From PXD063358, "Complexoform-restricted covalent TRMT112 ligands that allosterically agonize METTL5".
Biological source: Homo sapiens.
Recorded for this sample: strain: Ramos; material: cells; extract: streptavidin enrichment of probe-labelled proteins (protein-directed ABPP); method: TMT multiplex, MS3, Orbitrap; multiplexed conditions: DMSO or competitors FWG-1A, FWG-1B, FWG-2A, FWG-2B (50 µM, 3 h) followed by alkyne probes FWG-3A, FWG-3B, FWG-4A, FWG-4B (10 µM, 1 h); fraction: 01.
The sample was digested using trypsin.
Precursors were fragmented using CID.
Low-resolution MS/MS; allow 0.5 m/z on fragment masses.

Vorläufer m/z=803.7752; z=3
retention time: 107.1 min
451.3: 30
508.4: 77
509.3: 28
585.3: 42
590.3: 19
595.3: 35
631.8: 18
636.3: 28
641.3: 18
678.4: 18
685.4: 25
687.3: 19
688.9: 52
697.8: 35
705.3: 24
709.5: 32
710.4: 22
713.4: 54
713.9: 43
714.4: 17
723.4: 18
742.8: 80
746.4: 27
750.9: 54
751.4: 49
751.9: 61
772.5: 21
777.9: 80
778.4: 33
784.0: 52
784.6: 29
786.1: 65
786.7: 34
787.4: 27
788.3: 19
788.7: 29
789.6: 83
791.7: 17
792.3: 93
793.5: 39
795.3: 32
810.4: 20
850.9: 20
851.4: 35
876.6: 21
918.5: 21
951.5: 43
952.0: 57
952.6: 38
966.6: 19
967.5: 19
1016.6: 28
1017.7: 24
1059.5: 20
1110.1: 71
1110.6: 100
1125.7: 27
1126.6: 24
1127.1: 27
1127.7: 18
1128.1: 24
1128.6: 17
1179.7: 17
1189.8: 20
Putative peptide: (tmtpro)-GQNWLIYTYGVTNSGK(tmtpro), high
Matched intensity: 22%
Bond coverage: 10 of 15
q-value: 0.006
Source protein: Kinesin-like protein KIF20A (KIF20A, O95235)
Protein's organism: Homo sapiens
Neutral mass: 2408.304 Da
Stretches of unproven order: G1-I6
Fragment matches: y1 at 451.3; y2 at 508.4; y2 iso1 at 509.3; y3 at 595.3; b8++ at 641.3; y10++ at 697.8; y4 at 709.5; b10++ at 750.9; b4-H2O at 772.5; b11-H2O++ at 791.7; y5 at 810.4; b12++ at 851.4; b14++ at 951.5; y7 at 966.6; b6 at 1016.6; b7 at 1179.7